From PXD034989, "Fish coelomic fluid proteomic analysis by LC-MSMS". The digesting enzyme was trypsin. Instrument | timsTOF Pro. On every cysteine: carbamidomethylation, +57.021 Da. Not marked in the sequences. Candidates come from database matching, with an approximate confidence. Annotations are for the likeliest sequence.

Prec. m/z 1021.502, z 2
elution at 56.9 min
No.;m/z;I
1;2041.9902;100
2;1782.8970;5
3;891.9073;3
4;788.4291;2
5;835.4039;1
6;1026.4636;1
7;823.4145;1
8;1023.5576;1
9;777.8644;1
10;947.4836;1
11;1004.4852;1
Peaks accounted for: y6 = 788.4291 | y15 = 1782.8970 | b15 2+ = 891.9073 | prec = 2041.9902
Candidates, best first: {"MQHASEDLLTQHYLDLK": "90%"}
Molecular formula: C89H140N24O29S; Theoretical neutral mass: 2040.9939 Da; Explained intensity: 94%; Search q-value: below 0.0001; Protein match: Nucleoside diphosphate kinase (LOC118494278, A0A8C9XU58)